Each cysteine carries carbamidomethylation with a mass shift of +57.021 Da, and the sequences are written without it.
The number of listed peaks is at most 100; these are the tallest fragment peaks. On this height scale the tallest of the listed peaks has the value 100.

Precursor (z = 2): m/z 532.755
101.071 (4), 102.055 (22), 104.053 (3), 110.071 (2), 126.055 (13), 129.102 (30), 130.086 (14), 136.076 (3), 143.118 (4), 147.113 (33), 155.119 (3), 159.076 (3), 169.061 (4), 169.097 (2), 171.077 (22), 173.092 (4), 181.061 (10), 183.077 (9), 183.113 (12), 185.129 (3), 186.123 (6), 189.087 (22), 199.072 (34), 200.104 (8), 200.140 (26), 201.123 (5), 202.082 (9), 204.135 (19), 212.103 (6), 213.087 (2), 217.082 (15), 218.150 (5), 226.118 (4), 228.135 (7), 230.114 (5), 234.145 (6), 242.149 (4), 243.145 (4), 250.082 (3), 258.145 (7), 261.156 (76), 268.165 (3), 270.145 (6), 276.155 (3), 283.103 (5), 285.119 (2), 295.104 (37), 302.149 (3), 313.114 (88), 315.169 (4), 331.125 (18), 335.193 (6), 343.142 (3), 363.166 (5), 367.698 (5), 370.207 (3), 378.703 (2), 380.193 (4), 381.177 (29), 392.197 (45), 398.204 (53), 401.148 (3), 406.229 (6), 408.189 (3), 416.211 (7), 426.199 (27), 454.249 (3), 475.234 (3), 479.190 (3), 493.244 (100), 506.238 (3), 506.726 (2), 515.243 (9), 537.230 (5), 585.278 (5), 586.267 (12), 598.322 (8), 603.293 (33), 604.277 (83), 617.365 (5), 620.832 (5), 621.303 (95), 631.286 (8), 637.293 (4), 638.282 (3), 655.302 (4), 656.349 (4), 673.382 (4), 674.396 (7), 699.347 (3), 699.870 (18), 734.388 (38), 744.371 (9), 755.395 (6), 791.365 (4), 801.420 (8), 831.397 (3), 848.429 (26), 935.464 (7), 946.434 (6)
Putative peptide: ESNIQTMGGK (prob. 99%)
Modified residues: none
Molecular formula: C42H73N13O17S
Calculated monoisotopic mass: 1063.4968 Da
Source protein: Gastrotropin (FABP6, P51161)
Position in protein: 69-78
Measured neutral mass: 1063.495 Da
Order not fixed by the main ion series: none
Explained peaks:
| m/z | ion |
|---|---|
| 493.244 | y5 |
| 621.303 | y6 |
| 313.114 | b3-18 |
| 604.277 | y6-17 |
| 261.156 | y3 |
| 392.197 | y4 |
| 734.388 | y7 |
| 199.072 | b2-18 |
| 147.113 | y1 |
| 603.293 | y6-18 |
| 129.102 | y1-18 |
| 426.199 | b4-18 |
| 848.429 | y8 |
| 200.140 | NI-28 internal |
| 102.055 | a1 |
| 189.087 | a2 |
| 204.135 | y2 |
| 331.125 | b3 |
| 217.082 | b2 |
| 130.086 | y1-17 |
| 202.082 | SN internal |
| 935.464 | y9 |
| 228.135 | NI internal |
| 212.103 | QT-18 internal |
| 186.123 | y2-18 |
| 230.114 | QT internal |
| 367.698 | y7^2+ |
| 315.169 | SNI internal |
| 655.302 | b6-18 |
| 242.149 | IQ internal |
| 101.071 | immonium Q |
| 243.145 | y3-18 |
| 302.149 | y6-18^2+ |
| 475.234 | y5-18 |
| 831.397 | y8-17 |
| 104.053 | immonium M |

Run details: Sample origin: Homo sapiens. The peptides come from proteins digested with trypsin. The fragmentation method was HCD.